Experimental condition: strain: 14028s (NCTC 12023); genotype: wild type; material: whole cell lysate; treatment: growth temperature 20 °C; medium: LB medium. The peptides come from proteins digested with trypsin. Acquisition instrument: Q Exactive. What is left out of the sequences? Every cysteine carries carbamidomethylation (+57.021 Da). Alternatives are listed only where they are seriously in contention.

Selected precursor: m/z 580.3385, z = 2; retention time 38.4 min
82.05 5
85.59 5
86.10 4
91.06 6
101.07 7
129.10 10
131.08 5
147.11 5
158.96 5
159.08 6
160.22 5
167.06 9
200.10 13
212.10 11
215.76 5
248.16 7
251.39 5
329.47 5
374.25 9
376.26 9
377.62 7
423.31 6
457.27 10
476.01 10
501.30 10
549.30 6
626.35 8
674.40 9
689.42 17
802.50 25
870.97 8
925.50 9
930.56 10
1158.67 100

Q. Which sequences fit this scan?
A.
  ASAQLEAIKTK (99%)

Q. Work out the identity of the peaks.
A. 147.11 [y1] | 248.16 [y2] | 376.26 [y3] | 689.42 [y6] | 802.50 [y7] | 930.56 [y8] | 501.30 [y9++] | 159.08 [b2] | 129.10 [y1-H2O] | 457.27 [y8-NH3++] | 212.10 [b3-H2O] | 131.08 [a2] | 86.10 [Imm-L/I] | 101.07 [Imm-Q]

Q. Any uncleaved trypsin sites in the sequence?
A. 1: after K9.

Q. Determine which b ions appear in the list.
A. b2.